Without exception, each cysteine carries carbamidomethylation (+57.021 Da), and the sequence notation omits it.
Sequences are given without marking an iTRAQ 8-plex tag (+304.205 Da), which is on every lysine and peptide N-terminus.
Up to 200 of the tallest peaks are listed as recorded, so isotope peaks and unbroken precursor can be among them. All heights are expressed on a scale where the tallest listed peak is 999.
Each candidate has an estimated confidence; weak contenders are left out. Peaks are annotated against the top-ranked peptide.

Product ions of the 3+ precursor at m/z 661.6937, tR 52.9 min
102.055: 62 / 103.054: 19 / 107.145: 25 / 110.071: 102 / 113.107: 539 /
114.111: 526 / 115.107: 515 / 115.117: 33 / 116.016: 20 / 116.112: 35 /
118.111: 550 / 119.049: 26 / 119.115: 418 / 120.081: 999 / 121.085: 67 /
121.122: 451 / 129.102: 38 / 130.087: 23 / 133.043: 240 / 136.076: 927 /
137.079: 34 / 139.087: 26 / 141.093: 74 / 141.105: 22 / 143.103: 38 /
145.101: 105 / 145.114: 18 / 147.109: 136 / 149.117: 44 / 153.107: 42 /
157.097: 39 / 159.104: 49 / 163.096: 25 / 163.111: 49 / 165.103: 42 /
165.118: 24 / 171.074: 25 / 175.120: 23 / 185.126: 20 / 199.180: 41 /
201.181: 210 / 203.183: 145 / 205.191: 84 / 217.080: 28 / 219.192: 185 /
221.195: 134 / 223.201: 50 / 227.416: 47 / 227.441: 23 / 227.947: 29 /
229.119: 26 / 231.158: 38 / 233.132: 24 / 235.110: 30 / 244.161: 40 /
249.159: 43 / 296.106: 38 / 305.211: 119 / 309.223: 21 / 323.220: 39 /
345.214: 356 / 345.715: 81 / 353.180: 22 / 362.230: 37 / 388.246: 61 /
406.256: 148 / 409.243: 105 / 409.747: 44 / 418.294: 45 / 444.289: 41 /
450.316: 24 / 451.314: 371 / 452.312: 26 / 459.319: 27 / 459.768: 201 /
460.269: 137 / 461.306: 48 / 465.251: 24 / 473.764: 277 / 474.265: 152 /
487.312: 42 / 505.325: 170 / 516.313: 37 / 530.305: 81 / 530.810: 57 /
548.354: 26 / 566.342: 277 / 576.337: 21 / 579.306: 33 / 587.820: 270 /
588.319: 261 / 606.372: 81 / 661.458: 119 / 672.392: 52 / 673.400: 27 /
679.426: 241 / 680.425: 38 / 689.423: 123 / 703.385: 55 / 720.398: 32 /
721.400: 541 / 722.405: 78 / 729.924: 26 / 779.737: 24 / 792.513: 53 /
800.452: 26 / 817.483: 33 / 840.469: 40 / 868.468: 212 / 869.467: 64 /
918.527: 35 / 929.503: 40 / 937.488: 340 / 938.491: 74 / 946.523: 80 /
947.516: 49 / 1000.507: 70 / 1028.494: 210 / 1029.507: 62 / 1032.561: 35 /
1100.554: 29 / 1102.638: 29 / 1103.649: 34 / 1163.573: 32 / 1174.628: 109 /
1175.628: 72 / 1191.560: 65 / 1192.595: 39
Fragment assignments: reporter ion at 113.107; reporter ion at 114.111; reporter ion at 115.107; reporter ion at 115.117; reporter ion at 116.112; reporter ion at 118.111; reporter ion at 119.115; reporter ion at 121.122; immonium C(cam) at 133.043; immonium Y at 136.076; immonium Y isotope at 137.079; intact tag at 305.211; y4-NH3++ at 388.246; b1 at 406.256; y1 at 451.314; b2-H2O at 487.312; b2 at 505.325; y2 at 566.342; b3 at 606.372; y3 at 679.426; y3 isotope at 680.425; b4-H2O at 703.385; b4 at 721.400; b4 isotope at 722.405; y4 at 792.513; a5 at 840.469; b5 at 868.468; b5 isotope at 869.467; a6 at 1000.507; b6 at 1028.494; a7 at 1163.573; b7 at 1191.560
First choice: TVTDFCYLLDK [99%]
Modifications: only the fixed ones
Backbone bonds with an ion: 10 of 10
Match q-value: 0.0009
Residues whose order the peaks leave open: none

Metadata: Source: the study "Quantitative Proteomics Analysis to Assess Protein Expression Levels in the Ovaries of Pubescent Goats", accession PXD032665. Species of origin: Capra hircus. Sample details: strain: Anhui white goat; material: ovary; itraq mix: prepubertal and pubertal ovaries. Protein cleavage by trypsin. The spectra were recorded on Q Exactive HF.